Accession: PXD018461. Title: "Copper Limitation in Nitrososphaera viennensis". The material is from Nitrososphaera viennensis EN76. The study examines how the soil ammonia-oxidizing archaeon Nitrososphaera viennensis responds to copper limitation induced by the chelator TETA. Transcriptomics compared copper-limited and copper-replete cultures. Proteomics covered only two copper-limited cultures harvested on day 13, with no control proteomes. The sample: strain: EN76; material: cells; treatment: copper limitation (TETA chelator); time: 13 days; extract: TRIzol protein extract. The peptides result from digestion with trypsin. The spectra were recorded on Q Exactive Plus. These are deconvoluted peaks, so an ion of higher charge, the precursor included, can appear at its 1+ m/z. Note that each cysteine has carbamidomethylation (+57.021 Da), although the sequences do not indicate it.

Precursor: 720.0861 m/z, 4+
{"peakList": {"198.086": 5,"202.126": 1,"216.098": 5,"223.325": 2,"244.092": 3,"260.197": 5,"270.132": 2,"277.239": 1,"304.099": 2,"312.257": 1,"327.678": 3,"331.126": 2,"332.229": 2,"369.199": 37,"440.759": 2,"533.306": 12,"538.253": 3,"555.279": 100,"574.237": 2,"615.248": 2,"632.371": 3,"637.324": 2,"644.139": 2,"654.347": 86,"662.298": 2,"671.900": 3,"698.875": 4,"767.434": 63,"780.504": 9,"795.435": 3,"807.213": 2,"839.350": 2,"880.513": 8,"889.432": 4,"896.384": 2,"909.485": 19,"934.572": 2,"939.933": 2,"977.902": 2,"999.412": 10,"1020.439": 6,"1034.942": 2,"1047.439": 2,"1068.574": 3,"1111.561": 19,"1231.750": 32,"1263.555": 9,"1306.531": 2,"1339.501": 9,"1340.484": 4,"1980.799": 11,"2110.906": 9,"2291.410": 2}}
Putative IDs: none found
Observed mass: 2876.315 Da